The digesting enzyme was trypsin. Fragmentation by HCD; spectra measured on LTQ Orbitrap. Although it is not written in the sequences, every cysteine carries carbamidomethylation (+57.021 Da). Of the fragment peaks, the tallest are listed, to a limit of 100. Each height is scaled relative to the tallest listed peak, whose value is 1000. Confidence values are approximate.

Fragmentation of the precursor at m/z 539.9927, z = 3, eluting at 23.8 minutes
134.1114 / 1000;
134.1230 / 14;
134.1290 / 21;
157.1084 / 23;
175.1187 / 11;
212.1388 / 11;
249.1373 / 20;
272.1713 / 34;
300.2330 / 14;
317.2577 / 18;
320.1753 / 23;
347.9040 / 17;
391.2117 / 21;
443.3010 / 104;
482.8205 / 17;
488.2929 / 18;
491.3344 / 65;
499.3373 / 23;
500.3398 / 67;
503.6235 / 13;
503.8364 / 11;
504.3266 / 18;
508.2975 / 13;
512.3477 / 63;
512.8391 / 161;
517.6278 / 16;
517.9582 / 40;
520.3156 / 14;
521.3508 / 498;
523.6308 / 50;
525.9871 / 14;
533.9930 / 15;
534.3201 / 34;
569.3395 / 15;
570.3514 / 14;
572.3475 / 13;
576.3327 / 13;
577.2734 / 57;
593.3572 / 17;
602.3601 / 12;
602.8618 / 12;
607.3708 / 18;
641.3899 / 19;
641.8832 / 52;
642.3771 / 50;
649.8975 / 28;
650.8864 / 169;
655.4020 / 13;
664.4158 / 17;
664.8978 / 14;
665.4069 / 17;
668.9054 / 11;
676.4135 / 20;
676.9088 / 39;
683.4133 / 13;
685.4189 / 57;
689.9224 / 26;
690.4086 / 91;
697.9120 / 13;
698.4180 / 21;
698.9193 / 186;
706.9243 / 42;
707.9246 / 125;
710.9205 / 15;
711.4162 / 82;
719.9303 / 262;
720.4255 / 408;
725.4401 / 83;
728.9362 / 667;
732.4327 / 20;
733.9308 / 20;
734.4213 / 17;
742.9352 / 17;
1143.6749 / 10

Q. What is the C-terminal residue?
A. Residue: arginine (R).

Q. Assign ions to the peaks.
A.
175.1187	y1 +R
272.1713	y2 +P
725.4401	y6
521.3508	y8^2 +K(me2+4)R
649.8975	y11^2 +AAD
685.4189	y12^2 +A
728.9362	y13^2 +S
249.1373	b2 +(me2+4)-ES
320.1753	b3 +A
391.2117	b4 +A
577.2734	b6 +AD
157.1084	y1-18
512.3477	y8-18^2
512.8391	y8-17^2
570.3514	y9-17^2
641.3899	y11-17^2
676.4135	y12-18^2
676.9088	y12-17^2
719.9303	y13-18^2
720.4255	y13-17^2
664.8978	b12-18^2
134.1114	a1
533.9930	precursor-18^3
534.3201	precursor-17^3
317.2577	int(K(me2+4)R)

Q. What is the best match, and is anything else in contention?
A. {"(me2+4)-ESAAADK(me2+4)RPTVRPR": "90%"}

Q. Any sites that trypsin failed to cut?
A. No site was missed.

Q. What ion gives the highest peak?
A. The m/z 134.1114 peak is a1, meaning the first residue (E), charge 1+, minus CO.